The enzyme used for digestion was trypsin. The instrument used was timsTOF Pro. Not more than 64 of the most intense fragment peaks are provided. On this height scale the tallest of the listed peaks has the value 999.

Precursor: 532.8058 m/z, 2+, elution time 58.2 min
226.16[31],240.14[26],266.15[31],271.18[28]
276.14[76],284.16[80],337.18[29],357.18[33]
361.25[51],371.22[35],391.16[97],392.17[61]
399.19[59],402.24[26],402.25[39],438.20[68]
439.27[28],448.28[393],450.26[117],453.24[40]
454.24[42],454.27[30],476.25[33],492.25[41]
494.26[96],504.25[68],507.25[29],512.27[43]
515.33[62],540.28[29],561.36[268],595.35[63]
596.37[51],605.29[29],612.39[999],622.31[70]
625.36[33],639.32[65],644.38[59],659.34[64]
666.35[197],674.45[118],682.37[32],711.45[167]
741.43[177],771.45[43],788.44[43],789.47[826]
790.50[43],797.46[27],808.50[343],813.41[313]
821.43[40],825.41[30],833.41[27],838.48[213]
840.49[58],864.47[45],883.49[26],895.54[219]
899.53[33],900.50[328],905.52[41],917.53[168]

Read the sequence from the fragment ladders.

Since the precursor at m/z 532.8058 has charge 2+, its neutral mass is 1063.597 Da.

y-ion ladder, read starting at the C-terminus, from H2O plus a proton (19.018):
y ion 361.25: +342.23 = a gap, not read here
y ion 448.28: +87.03 = S
y ion 561.36: +113.08 = L/I
y ion 674.45: +113.09 = L/I
y ion 789.47: +115.02 = D
y ion 917.53: +128.06 = Q
From the last y ion to the whole peptide (MH+): 147.07 = F

Reading from the N-terminal end, the b series starts at a proton (1.007):
b2 276.14: +275.13 = tentatively F + Q, or K + M(+15.99), order unknown
b3 391.16: +115.02 = D
b4 504.25: +113.09 = L/I

Putting the steps together: FQDLLS<gap 342.23>. This is not a full sequence. L is written for L/I.

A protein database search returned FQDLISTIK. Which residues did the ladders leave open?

- TIK: calculated 342.227, observed 342.23
Peptide mass: 1063.591 Da (calculated).

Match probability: 99%
Annotated peaks:
361.25 → y_3
448.28 → y_4
561.36 → y_5
674.45 → y_6
789.47 → y_7
917.53 → y_8
276.14 → b_2
391.16 → b_3
504.25 → b_4
771.45 → y_7-H2O
899.53 → y_8-H2O
900.50 → y_8-NH3
450.26 → y_8-H2O(2+)
476.25 → a_4
357.18 → QDL internal